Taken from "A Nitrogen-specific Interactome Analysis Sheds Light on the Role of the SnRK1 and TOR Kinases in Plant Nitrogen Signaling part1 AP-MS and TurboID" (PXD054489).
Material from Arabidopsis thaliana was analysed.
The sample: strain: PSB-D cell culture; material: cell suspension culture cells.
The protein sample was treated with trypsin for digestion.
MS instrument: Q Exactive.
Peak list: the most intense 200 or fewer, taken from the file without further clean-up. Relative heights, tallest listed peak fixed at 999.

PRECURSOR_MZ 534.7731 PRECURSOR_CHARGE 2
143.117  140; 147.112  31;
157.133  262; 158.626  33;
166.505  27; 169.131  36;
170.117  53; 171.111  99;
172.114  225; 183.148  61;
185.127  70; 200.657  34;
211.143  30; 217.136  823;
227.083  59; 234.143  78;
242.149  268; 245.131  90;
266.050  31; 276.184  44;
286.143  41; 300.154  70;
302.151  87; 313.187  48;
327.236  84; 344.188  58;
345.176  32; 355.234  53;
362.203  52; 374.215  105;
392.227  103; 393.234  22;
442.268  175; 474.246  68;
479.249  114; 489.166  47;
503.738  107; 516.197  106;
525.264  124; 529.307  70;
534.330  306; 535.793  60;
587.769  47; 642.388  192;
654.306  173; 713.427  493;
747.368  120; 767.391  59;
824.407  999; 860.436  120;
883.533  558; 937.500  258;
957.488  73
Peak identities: 147.112: y1+; 234.143: y2+; 362.203: y3+; 525.264: y4+; 654.306: y5+; 767.391: y6+; 824.407: y7+; 937.500: y8+; 245.131: b2+; 302.151: b3+; 344.188: y3-H2O+; 345.176: y3-NH3+; 217.136: a2+; 143.117: int(LG-CO); 171.111: int(LG); 300.154: int(GLE)
Sequence: MLGLEYQSK - 0.99
Mods: none
Chemical formula: C47H77N11O15S
Theoretical neutral mass: 1067.5321 Da
Precursor error: -0.5 ppm
Backbone bonds with an ion: 8 of 8
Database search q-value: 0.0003
Source protein: Probable alpha,alpha-trehalose-phosphate synthase [UDP-forming] 7 (TPS7, Q9LMI0)
Organism: Arabidopsis thaliana
Measured neutral mass: 1067.532 Da
Order not fixed by the main ion series: none
Likely also present: ALGLALERPK (2+, m/z 534.33): 185.127: b2+; 242.149: b3+; 355.234: b4+; 529.307: y4+; 642.388: y5+; 713.427: y6+; 883.533: y8+